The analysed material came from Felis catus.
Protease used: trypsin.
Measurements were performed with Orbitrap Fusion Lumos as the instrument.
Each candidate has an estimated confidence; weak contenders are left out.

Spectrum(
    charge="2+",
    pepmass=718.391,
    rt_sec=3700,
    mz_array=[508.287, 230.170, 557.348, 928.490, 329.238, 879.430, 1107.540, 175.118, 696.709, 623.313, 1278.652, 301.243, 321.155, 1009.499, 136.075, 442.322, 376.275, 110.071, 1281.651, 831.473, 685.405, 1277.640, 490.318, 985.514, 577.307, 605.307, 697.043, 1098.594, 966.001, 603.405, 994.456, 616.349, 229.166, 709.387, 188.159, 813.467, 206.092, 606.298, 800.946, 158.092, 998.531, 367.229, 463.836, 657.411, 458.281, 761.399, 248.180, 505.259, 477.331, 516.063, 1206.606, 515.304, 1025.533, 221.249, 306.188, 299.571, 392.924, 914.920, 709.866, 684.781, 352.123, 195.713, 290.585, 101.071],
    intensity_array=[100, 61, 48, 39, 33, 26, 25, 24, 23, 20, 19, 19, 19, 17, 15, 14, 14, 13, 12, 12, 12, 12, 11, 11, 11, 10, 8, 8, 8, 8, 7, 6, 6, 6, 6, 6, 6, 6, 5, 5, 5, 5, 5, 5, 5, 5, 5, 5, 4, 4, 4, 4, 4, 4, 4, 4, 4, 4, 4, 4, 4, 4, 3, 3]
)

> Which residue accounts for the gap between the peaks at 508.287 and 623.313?
The distance between the peaks is 115.026, which fits the residue mass of asparagine (N) with deamidation, 115.027.

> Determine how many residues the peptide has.
A total of 10 residues.

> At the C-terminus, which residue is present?
Arginine, written R.

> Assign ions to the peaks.
175.118 y1 | 508.287 y4 | 623.313 y5 | 879.430 y7 | 994.456 y8 | 1107.540 y9 | 329.238 b1 | 442.322 b2 | 557.348 b3 | 685.405 b4 | 813.467 b5 | 928.490 b6 | 985.514 b7 | 1098.594 b8 | 158.092 y1-NH3 | 321.155 y2-NH3 | 301.243 a1 | 657.411 a4 | 709.387 p-H2O²⁺ | 101.071 Imm-Q | 136.075 Imm-Y | 230.170 tag ion

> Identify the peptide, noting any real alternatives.
[TMT6plex]-VIDQQN[Deamidated]GLYR, confident, 99%

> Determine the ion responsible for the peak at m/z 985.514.
The signal at m/z 985.514 is annotated b7: the first 7 residues (VIDQQNG), charge 1+.